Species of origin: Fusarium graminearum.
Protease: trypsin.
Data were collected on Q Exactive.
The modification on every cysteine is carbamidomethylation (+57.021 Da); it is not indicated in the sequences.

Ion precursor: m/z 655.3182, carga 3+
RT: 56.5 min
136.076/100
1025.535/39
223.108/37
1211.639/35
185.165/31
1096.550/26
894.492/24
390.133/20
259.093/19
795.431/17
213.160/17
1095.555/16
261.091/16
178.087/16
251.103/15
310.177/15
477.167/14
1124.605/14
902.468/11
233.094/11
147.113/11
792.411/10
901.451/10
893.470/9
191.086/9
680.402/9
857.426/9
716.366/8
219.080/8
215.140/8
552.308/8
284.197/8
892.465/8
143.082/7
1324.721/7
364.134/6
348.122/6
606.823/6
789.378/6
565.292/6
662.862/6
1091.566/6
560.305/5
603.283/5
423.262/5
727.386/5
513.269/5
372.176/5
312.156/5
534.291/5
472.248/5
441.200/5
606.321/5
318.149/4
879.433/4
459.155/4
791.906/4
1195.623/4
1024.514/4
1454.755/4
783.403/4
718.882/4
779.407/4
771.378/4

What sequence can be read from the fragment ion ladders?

The 3+ precursor ion, m/z 655.3182, has neutral mass 1962.933 Da.

Reading the y ions from the C-terminus, with water plus a proton (19.018) as the start:
y1 147.113: +128.095 = K
y2 310.177: +163.064 = Y
y3 423.262: +113.085 = L/I
y4 552.308: +129.046 = E
y5 680.402: +128.094 = K
y6 795.431: +115.029 = D
y7 894.492: +99.061 = V
y8 1025.535: +131.043 = M
y9 1124.605: +99.070 = V
y10 1211.639: +87.034 = S
y11 1324.721: +113.082 = L/I
Subtract the last y ion from the whole peptide (MH+): 639.22 = an unread stretch

These steps get as far as <gap 639.22>LSVMVDKELYK, leaving the gaps open. Mass does not tell L from I, so L stands for either.

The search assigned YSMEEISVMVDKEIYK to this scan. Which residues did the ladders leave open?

639.22 = YSMEE (calculated 639.221)
The peptide's calculated mass is 1962.932 Da.

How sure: near certain, 99%
Ion assignments:
m/z 136.076: imm(Y)
m/z 147.113: y1
m/z 191.086: SM-CO internal
m/z 219.080: SM internal
m/z 223.108: a2
m/z 233.094: b2-H2O
m/z 251.103: b2
m/z 259.093: EE internal
m/z 261.091: ME internal
m/z 310.177: y2
m/z 318.149: SVM internal
m/z 348.122: SME internal
m/z 364.134: b3-H2O
m/z 372.176: EEI internal
m/z 390.133: MEE internal
m/z 423.262: y3
m/z 477.167: SMEE internal
m/z 513.269: y8²⁺
m/z 534.291: y4-H2O
m/z 552.308: y4
m/z 606.321: y10²⁺
m/z 606.823: y10²⁺ 13C
m/z 662.862: y11²⁺
m/z 680.402: y5
m/z 727.386: y12²⁺
m/z 791.906: y13²⁺
m/z 795.431: y6
m/z 857.426: y14²⁺
m/z 894.492: y7
m/z 1025.535: y8
m/z 1124.605: y9
m/z 1211.639: y10
m/z 1324.721: y11